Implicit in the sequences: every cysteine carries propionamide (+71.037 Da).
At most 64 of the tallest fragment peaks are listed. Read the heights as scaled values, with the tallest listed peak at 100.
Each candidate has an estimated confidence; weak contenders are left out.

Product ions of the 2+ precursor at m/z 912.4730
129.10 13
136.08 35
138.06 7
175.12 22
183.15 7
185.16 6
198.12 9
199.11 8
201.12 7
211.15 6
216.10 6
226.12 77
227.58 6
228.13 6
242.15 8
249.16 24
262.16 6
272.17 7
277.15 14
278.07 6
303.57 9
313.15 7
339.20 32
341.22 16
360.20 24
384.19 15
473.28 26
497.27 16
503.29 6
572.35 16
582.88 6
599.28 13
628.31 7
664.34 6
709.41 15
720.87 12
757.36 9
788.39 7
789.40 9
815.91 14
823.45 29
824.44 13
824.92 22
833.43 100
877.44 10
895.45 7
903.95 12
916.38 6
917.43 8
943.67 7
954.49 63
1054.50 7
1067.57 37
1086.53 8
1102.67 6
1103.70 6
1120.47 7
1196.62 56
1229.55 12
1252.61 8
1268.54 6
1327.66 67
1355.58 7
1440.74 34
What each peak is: 175.12 = y1, 198.12 = internal PQ-CO, 226.12 = internal PQ, 228.13 = a3, 242.15 = internal QL, 313.15 = internal SPQ, 339.20 = internal PQL, 360.20 = y3, 384.19 = b4, 473.28 = y4, 497.27 = b5, 572.35 = y5, 599.28 = internal PQLME, 628.31 = b6, 664.34 = y11 2+, 709.41 = y6, 720.87 = y12 2+, 757.36 = b7, 823.45 = y7, 824.44 = y14-H2O 2+, 824.92 = y14-NH3 2+, 833.43 = y14 2+, 903.95 = prec-NH3 2+, 954.49 = y8, 1067.57 = y9, 1196.62 = y10, 1327.66 = y11, 1440.74 = y12
Proposed peptide: ASPQLMEIMNHVLGQR 90%
PTMs: none
Calculated monoisotopic mass: 1822.9182 Da
Precursor error: +7.3 ppm
Explained intensity: 70%
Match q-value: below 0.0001
Species: Bos taurus
Order not fixed by the main ion series: A1-S2, P3-Q4, G14-Q15

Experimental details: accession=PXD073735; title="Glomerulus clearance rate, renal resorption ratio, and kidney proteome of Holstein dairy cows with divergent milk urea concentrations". In terms of species, the sample is from Bos taurus. Experimental condition: strain: German Holstein; material: kidney cortex and medulla; medium: total mixed ration, 15% crude protein. The protease here was trypsin. Acquired on Q Exactive HF.